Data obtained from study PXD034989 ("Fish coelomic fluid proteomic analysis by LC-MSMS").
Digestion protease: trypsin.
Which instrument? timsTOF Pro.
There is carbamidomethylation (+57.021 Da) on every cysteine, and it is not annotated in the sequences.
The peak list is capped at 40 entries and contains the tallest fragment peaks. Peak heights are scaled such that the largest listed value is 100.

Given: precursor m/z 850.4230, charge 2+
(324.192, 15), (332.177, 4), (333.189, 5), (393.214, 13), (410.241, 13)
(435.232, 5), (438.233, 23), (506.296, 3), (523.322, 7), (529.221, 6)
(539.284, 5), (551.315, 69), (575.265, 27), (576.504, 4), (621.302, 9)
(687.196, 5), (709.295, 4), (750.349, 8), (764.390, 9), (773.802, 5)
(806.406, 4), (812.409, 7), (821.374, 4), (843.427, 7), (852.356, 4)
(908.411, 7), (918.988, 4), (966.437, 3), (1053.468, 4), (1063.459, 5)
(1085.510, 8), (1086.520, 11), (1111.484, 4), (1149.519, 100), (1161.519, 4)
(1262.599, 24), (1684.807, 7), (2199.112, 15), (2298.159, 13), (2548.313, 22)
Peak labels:
y3 +IM[Oxidation]R: 435.232
y5 +GE: 621.302
y6 +E: 750.349
y7 +A: 821.374
y8 +S: 908.411
y11 +PSG: 1149.519
y11++: 575.265
y12 +L: 1262.599
b3 +[Gln->pyro-Glu]-QLV: 324.192
b4 +N: 438.233
b5 +L: 551.315
a4: 410.241
a5: 523.322
PSGSAE internal: 529.221
Peptide call: [Gln->pyro-Glu]-QLVNLPSGSAEGEIM[Oxidation]R
Certainty: 0.99
Modified residues: cyclisation to pyroglutamate on the N-terminus and oxidation on M15; Molecular formula: C71H118N20O26S; Calculated mass: 1698.8247 Da; Mass error: +4.0 ppm; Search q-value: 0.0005